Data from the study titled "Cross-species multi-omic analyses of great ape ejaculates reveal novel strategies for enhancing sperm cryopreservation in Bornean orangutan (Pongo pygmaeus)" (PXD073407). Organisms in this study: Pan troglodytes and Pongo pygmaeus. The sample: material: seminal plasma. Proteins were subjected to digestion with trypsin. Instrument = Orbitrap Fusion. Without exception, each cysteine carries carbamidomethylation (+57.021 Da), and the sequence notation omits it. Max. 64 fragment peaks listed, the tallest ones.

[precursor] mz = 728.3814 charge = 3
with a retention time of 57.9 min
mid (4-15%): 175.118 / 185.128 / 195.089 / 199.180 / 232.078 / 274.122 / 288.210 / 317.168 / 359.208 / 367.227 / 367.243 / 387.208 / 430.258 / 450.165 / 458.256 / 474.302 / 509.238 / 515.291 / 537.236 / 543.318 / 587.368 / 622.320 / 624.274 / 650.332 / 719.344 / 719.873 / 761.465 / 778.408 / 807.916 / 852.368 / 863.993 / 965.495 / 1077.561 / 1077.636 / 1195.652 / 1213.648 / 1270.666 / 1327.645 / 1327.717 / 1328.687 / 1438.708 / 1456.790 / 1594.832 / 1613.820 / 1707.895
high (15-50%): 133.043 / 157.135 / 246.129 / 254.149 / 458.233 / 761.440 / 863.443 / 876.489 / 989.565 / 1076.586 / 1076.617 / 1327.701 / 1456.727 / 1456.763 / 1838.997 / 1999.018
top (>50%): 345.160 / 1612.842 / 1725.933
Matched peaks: y1 (175.118); y4 (474.302); y7 (761.440); y8 (876.489); y9 (989.565); y10 (1076.586); y11 (1213.648); y12 (1270.666); y13 (1327.701); y14 (1456.727); y15²⁺ (778.408); y16 (1612.842); y17 (1725.933); y18 (1838.997); y19 (1999.018); b2 (185.128); b3 (345.160); y11-H2O (1195.652); y14-H2O (1438.708); y14-H2O²⁺ (719.873); y16-H2O (1594.832); y17-H2O (1707.895); a2 (157.135); a3 (317.168); internal GH (195.089); internal CL-CO (246.129); internal CL (274.122); internal CLI (387.208); immonium C(cam) (133.043)
Top hit: LACLIGVEGGHSLDSSLSVLR [very strong]
Calculated mass: 2182.1416 Da; Intensity explained: 66%; Bonds covered: 15 of 20; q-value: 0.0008; Source protein: Dipeptidase 3 (DPEP3, G2HFK4); Protein positions: 214-234; Taxon: Pan troglodytes; Measured neutral mass: 2182.122 Da